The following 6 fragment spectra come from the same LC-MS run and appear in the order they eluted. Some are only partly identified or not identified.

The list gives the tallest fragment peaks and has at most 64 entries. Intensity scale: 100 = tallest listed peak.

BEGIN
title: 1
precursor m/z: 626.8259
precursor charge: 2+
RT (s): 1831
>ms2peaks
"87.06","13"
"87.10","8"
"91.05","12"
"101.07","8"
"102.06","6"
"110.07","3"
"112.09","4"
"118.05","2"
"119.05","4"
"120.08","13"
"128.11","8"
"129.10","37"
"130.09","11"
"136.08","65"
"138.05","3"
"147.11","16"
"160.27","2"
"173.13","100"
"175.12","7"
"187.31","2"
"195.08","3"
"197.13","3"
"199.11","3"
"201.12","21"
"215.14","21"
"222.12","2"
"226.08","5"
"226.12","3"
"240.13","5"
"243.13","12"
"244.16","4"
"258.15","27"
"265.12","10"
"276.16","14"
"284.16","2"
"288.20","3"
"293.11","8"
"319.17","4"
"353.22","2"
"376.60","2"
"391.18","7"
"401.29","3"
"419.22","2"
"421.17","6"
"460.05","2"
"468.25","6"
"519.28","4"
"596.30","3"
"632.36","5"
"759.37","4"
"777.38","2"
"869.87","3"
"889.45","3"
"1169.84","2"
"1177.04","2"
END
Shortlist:
1. SLYEQLKDEK 0.99
Molecular formula: C55H89N13O20 | Precursor error: +2.0 ppm | Intensity explained: 65% | Bonds covered: 6 of 9 | Source protein: serine-type D-Ala-D-Ala carboxypeptidase (BG04_1702, A0A0B6AP99) | Position in protein: 347-356
Ions assigned:
m/z 173.13: a2
m/z 136.08: imm(Y)
m/z 129.10: y1-H2O
m/z 258.15: y2-H2O
m/z 201.12: b2
m/z 147.11: y1
m/z 276.16: y2
m/z 130.09: y1-NH3
m/z 265.12: YE-CO internal
m/z 101.07: imm(Q)
m/z 293.11: YE internal
m/z 391.18: y3
m/z 102.06: imm(E)
m/z 421.17: YEQ internal
m/z 632.36: y5
m/z 519.28: y4

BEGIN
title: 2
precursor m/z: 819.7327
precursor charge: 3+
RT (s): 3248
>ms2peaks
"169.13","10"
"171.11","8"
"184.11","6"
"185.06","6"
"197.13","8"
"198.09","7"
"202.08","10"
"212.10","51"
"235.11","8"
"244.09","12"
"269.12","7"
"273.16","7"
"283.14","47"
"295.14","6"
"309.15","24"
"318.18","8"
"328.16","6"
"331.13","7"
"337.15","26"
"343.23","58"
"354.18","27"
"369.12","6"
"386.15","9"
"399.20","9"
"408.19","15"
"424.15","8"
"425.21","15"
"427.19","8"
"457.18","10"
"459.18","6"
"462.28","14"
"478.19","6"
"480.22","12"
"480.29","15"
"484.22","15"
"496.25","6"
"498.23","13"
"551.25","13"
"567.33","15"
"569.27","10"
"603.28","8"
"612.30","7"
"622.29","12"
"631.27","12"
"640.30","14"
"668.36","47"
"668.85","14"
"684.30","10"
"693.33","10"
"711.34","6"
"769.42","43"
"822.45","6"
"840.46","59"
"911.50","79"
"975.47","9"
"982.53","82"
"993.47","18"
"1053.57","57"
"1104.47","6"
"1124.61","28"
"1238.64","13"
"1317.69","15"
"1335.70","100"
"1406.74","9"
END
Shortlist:
1. GLFSNEAGMGSAPNAAAAATTSHPVK 0.99
Molecular formula: C104H165N31O36S | Precursor error: +0.3 ppm | Intensity explained: 70% | Bonds covered: 14 of 25
Ions assigned:
m/z 1335.70: y14
m/z 982.53: y10
m/z 911.50: y9
m/z 840.46: y8
m/z 343.23: y3
m/z 1053.57: y11
m/z 212.10: PN internal
m/z 283.14: APN internal
m/z 769.42: y7
m/z 1124.61: y12
m/z 354.18: APNA internal
m/z 425.21: PNAAA internal
m/z 480.29: y4
m/z 1317.69: y14-H2O
m/z 567.33: y5
m/z 462.28: y4-H2O
m/z 1238.64: y13
m/z 631.27: b6-NH3
m/z 244.09: NE internal
m/z 202.08: SN internal
m/z 169.13: PV-CO internal
m/z 1406.74: y15
m/z 235.11: FS internal
m/z 197.13: PV internal
m/z 171.11: b2
m/z 318.18: b3
m/z 427.19: TTSH internal
m/z 331.13: SNE internal
m/z 822.45: y8-H2O
m/z 184.11: PN-CO internal
m/z 328.16: NAAA internal
m/z 496.25: PNAAAA internal
m/z 478.19: FSNE internal

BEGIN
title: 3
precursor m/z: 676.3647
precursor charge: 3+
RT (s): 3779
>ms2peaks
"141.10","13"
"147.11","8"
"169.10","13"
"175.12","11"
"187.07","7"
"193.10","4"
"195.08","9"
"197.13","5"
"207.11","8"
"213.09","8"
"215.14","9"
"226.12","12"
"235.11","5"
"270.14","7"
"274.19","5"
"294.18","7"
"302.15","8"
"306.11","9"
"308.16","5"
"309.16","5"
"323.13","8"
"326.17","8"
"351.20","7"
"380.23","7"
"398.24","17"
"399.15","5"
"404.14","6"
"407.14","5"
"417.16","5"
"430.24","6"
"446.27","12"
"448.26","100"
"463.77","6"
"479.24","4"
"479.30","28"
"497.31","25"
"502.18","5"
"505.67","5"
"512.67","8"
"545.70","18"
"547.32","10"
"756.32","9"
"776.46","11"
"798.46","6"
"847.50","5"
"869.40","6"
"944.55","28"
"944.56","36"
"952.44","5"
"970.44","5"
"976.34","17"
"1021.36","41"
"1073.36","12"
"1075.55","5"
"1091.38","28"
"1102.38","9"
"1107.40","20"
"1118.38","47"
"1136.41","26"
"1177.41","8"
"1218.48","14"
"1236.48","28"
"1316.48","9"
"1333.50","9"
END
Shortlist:
1. NPQTGEEITIPATKVPGFK 0.99
Molecular formula: C91H147N23O29 | Precursor error: -0.6 ppm | Intensity explained: 36% | Bonds covered: 11 of 18 | Source protein: DNA-binding protein HU (hup, A0A0B6AX60) | Position in protein: 62-80
Ions assigned:
m/z 448.26: y4
m/z 944.56: y9
m/z 497.31: PATKV internal
m/z 398.24: PATK internal
m/z 776.46: y7
m/z 547.32: y5
m/z 756.32: b7
m/z 195.08: b2-NH3
m/z 323.13: b3-NH3
m/z 147.11: y1
m/z 302.15: PGF internal
m/z 270.14: PAT internal
m/z 351.20: y3
m/z 294.18: y2
m/z 869.40: b8
m/z 430.24: y4-H2O
m/z 463.77: y9-H2O^2+
m/z 847.50: y8
m/z 417.16: TGEE internal
m/z 952.44: b9-H2O
m/z 970.44: b9

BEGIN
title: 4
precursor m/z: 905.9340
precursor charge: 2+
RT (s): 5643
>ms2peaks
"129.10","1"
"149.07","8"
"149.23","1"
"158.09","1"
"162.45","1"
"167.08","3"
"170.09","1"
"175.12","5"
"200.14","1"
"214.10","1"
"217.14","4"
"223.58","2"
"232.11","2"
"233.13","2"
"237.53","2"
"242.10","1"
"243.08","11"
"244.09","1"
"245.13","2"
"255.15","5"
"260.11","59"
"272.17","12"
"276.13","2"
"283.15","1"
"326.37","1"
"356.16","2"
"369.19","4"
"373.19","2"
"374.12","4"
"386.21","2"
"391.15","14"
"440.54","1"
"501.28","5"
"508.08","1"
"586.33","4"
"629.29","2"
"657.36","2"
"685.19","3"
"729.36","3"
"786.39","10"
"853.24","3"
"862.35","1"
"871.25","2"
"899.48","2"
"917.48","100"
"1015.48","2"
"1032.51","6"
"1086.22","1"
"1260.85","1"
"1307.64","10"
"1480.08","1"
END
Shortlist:
1. MQMIFQDPYASLNPR 0.99
Molecular formula: C80H123N21O23S2 | Precursor error: -0.4 ppm | Intensity explained: 81% | Bonds covered: 10 of 14
Ions assigned:
m/z 917.48: y8
m/z 260.11: b2
m/z 391.15: b3
m/z 272.17: y2
m/z 243.08: b2-NH3
m/z 1307.64: y11
m/z 1032.51: y9
m/z 255.15: y2-NH3
m/z 175.12: y1
m/z 369.19: y3-NH3
m/z 586.33: y5
m/z 217.14: MI-CO internal
m/z 374.12: b3-NH3
m/z 245.13: MI internal
m/z 386.21: y3
m/z 276.13: FQ internal
m/z 373.19: QMI internal
m/z 657.36: y6
m/z 899.48: y8-H2O
m/z 232.11: a2
m/z 1015.48: y9-NH3
m/z 158.09: y1-NH3
m/z 242.10: b2-H2O
m/z 244.09: QD internal

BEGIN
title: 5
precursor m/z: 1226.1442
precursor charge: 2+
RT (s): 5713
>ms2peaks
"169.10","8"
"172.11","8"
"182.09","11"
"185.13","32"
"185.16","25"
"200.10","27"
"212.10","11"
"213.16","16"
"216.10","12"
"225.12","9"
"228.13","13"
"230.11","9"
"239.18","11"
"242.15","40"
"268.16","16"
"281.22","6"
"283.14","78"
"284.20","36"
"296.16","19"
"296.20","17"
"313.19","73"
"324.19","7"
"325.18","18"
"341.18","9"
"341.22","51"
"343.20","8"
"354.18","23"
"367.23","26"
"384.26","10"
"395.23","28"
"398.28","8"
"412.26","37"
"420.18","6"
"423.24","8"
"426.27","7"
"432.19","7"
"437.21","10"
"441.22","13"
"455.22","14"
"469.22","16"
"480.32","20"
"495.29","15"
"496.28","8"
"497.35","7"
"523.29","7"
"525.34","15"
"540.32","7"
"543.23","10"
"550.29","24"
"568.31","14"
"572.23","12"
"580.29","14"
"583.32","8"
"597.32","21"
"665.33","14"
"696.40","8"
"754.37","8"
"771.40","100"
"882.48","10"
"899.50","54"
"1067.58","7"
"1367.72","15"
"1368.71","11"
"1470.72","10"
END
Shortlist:
1. VLQALQTGGLCPANWKPGQATLNA 0.90
Molecular formula: C108H175N31O32S | Precursor error: -0.1 ppm | Intensity explained: 55% | Bonds covered: 8 of 23 | Source protein: Uncharacterized protein (BG04_3628, A0A0B6AL41) | Position in protein: 159-182
Ions assigned:
m/z 771.40: y8
m/z 283.14: PAN internal
m/z 313.19: LQA internal
m/z 899.50: y9
m/z 341.22: b3
m/z 412.26: b4
m/z 395.23: b4-NH3
m/z 185.16: a2
m/z 354.18: PGQA internal
m/z 597.32: PANWK internal
m/z 469.22: PANW internal
m/z 213.16: b2
m/z 1367.72: y13
m/z 525.34: b5
m/z 568.31: PGQATL internal
m/z 455.22: PGQAT internal
m/z 228.13: GGL internal
m/z 216.10: TGG internal
m/z 1470.72: y14
m/z 882.48: y9-NH3
m/z 754.37: y8-NH3
m/z 343.20: LQT internal
m/z 497.35: a5
m/z 426.27: LQAL internal
m/z 324.19: b3-NH3

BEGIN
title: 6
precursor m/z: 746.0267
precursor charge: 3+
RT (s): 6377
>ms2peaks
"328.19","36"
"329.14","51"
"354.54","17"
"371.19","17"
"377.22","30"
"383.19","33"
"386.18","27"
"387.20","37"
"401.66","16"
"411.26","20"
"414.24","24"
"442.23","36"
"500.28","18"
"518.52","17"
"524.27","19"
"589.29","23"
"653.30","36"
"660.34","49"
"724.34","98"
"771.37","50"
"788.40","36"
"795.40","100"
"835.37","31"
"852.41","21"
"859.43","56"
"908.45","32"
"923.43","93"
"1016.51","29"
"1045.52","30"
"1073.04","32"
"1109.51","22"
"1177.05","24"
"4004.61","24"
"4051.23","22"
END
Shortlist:
1. AGAEIVETAADVWAQAEM(ox)VMK 0.80
2. AGAEIVETAADVWAQAEMVM(ox)K 0.05
The site of the modification is ambiguous.
Source protein: Alanine dehydrogenase (ald, A0A0B6AYG6) | Position in protein: 53-73
Ions assigned, assuming the first:
m/z 724.34: y6
m/z 923.43: y8
m/z 859.43: y8-CH4SO
m/z 329.14: b4
m/z 660.34: y6-CH4SO
m/z 442.23: b5
m/z 653.30: y5
m/z 788.40: y7-CH4SO
m/z 835.37: y7-NH3
m/z 1045.52: y9-CH4SO
m/z 377.22: y3
m/z 386.18: WAQ internal
m/z 414.24: a5
m/z 1109.51: y9
m/z 852.41: y7
m/z 524.27: y4
m/z 371.19: GAEI internal

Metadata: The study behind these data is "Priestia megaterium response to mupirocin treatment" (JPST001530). The sample derives from Priestia megaterium NBRC 15308 = ATCC 14581. The study examines the expression of two isoleucyl-tRNA synthetase genes (ileS1, constitutive; ileS2, stress-induced and conferring mupirocin resistance) in Priestia megaterium. Cells were grown under control conditions and with mupirocin, and their proteomes were analysed. Proteomic analysis of Priestia megaterium cells on a Q Exactive mass spectrometer. Proteins were proteolysed with trypsin. Spectrometer: Q Exactive.